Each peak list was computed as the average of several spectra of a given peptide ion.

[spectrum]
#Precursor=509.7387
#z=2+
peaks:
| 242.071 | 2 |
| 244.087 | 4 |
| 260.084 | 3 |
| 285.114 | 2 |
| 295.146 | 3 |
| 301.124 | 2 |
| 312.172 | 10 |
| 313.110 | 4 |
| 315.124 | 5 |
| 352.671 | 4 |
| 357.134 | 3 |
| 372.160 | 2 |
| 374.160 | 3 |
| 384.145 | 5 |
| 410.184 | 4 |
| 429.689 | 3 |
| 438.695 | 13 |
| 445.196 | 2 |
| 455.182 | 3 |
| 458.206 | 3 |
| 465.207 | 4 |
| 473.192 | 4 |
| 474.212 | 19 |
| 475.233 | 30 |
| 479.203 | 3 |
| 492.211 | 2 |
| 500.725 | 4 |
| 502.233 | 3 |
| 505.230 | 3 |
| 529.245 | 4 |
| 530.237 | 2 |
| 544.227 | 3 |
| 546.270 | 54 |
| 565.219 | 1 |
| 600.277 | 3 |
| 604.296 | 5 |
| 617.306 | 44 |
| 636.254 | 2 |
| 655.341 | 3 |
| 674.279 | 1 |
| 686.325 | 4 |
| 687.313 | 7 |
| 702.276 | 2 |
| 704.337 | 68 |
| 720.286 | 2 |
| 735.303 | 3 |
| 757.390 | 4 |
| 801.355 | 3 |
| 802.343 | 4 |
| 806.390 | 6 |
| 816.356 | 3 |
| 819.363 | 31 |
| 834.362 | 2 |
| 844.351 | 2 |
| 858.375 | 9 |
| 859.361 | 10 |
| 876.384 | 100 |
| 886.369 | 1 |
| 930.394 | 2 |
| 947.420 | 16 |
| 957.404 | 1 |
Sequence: AAGDSAAYHR
Confidence: near certain, 99%
Modifications: none | Molecular formula: C42H63N15O15 | Calculated mass: 1017.4628 Da | Share of listed intensity explained: 89% | Backbone bonds with an ion: 9 of 9
Peaks accounted for: [(242.071, "int. GDS-H2O"), (244.087, "int. AGD"), (260.084, "int. GDS"), (295.146, "y2-NH3"), (301.124, "int. YH"), (312.172, "y2"), (315.124, "b4"), (352.671, "y6^2"), (372.160, "int. AYH"), (384.145, "b5-H2O"), (410.184, "y7^2"), (429.689, "y8-H2O^2"), (438.695, "y8^2"), (445.196, "a6"), (455.182, "b6-H2O"), (458.206, "y3-NH3"), (465.207, "y9-H2O^2"), (473.192, "b6"), (474.212, "y9^2"), (475.233, "y3"), (500.725, "prec-H2O^2"), (529.245, "y4-NH3"), (544.227, "b7"), (546.270, "y4"), (600.277, "y5-NH3"), (617.306, "y5"), (686.325, "y6-H2O"), (687.313, "y6-NH3"), (704.337, "y6"), (801.355, "y7-H2O"), (802.343, "y7-NH3"), (816.356, "a9"), (819.363, "y7"), (844.351, "b9"), (858.375, "y8-H2O"), (859.361, "y8-NH3"), (876.384, "y8"), (930.394, "y9-NH3"), (947.420, "y9")]

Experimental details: The biological source of the sample is Zea mays. Peptides were fragmented with CID.